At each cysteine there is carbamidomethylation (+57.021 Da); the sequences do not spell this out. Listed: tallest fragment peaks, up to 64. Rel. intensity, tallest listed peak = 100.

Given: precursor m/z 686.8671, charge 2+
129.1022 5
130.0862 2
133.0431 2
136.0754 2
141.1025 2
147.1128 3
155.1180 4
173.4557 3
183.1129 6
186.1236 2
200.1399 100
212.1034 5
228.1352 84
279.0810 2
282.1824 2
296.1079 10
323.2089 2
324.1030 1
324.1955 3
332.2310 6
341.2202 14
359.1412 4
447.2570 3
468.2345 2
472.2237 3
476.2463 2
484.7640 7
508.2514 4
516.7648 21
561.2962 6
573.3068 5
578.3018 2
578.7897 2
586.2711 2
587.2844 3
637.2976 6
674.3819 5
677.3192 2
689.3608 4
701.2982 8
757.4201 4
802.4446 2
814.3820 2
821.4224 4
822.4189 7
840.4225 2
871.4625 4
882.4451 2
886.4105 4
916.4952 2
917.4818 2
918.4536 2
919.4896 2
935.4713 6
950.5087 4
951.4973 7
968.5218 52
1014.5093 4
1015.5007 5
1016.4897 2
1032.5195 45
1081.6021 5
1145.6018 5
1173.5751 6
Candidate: NIIPNM[Oxidation]LNDGKK
Assignment confidence: 99%
Error: +1.2 ppm
Intensity explained: 81%
Bonds covered: 9 of 11
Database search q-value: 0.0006
Protein: Glucose-1-phosphate adenylyltransferase (glgC, Q8RF63)
Position in protein: 225-236
Measured neutral mass: 1371.720 Da
Residues the ladder does not order: N1-I2, G10-K11
What each peak is:
129.1022	y_1-18
130.0862	y_1-17
147.1128	y_1
186.1236	int(GK)
200.1399	a_2
212.1034	int(PN)
228.1352	b_2
323.2089	b_3-18
324.1955	b_3-17
332.2310	y_3
341.2202	b_3
359.1412	int(PNM[Oxidation])
447.2570	y_4
468.2345	y_8(2+)
472.2237	int(IPNM[Oxidation])
484.7640	y_9-64(2+)
508.2514	y_9-17(2+)
516.7648	y_9(2+)
561.2962	y_5
573.3068	y_10(2+)
586.2711	int(PNM[Oxidation]LN)
674.3819	y_6
701.2982	int(PNM[Oxidation]LND)
757.4201	y_7-64
821.4224	y_7
871.4625	y_8-64
935.4713	y_8
968.5218	y_9-64
1014.5093	y_9-18
1015.5007	y_9-17
1032.5195	y_9
1081.6021	y_10-64
1145.6018	y_10

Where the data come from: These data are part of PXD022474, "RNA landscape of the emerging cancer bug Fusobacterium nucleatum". The sample material stems from Fusobacterium nucleatum subsp. nucleatum ATCC 23726. The peptides come from proteins digested with trypsin. Run on Orbitrap Fusion, fragmented with HCD.